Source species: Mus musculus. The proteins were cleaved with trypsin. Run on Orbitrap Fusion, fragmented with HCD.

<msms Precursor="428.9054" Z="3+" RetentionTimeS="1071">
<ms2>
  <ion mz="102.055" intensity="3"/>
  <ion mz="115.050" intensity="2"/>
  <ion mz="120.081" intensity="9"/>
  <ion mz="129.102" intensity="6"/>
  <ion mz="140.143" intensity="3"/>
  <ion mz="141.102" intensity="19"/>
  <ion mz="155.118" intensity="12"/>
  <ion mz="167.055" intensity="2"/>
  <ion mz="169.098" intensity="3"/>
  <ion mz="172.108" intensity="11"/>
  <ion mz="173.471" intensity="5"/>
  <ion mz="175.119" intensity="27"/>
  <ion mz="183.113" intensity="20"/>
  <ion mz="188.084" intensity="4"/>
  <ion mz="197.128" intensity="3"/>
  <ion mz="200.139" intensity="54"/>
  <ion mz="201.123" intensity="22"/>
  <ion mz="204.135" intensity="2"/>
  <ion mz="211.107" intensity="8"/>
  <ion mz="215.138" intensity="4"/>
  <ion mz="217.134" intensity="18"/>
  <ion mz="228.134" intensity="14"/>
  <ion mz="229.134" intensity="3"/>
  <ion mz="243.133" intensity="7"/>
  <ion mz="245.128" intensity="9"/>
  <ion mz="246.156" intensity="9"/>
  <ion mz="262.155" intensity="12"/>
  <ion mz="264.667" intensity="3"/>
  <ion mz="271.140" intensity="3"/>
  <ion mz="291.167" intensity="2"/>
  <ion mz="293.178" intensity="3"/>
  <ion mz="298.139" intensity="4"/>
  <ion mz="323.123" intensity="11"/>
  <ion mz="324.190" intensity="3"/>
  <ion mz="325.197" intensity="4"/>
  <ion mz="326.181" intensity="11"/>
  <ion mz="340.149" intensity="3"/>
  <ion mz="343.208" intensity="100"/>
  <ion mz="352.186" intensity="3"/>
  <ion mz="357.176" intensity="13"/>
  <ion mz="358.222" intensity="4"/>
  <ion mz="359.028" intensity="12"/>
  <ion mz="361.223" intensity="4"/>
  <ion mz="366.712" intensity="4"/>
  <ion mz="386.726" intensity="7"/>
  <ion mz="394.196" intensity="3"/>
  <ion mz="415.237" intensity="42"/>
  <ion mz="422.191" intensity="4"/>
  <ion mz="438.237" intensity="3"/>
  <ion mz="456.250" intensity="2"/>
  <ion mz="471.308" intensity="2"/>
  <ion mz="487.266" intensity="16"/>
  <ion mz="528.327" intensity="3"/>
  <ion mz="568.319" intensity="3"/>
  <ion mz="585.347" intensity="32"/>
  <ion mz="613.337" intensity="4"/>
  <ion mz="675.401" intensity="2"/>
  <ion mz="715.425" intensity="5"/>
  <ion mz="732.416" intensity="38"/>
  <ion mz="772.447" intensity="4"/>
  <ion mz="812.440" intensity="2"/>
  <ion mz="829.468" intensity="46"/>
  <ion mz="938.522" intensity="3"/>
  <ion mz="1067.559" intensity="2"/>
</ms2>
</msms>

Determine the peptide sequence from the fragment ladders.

For precursor m/z 428.9054 and charge 3+: neutral mass 1283.694 Da.

y ladder, read from the C-terminal end, beginning with water plus a proton (19.018):
y1 175.119: +156.101 = R
y2 246.156: +71.037 = A
y3 343.208: +97.052 = P
y? 585.347: +242.139 = a gap consistent with E + L/I, or K + N
y? 732.416: +147.069 = F
y? 829.468: +97.052 = P
Delta mass, final y ion to intact peptide (MH+): 455.23 = an unresolved gap

Reading from the N-terminal end, the b series starts at a proton (1.007):
b2 228.134: +227.127 = a gap consistent with A + R, or L/I + N, or Q + V
b3 357.176: +129.042 = E
b4 456.250: +99.074 = V

Partial sequence: <227.127>EVPF<242.139>PAR.

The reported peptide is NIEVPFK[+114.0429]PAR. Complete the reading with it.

Gap 227.127 -> NI (227.127)
Gap 242.139 -> K[+114.0429] (242.138)
Calculated mass 1283.699 Da; observed 1283.694 Da.

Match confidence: very strong
Assigned peaks:
mz,ion
102.055,imm E
120.081,imm F
141.102,int(PA-CO)
169.098,int(PA)
172.108,y3^2+
175.119,y1
197.128,int(VP)
200.139,a2
211.107,b2-NH3
215.138,int(IE-CO)
217.134,int(PF-CO)
228.134,b2
243.133,int(IE)
245.128,int(PF)
246.156,y2
293.178,y4^2+
325.197,y3-H2O
326.181,y3-NH3
340.149,b3-NH3
343.208,y3
357.176,b3
366.712,y5^2+
415.237,y6^2+
438.237,b4-H2O
456.250,b4
487.266,int(PFK[+114.0429])
568.319,y4-NH3
585.347,y4
732.416,y5
812.440,y6-NH3
829.468,y6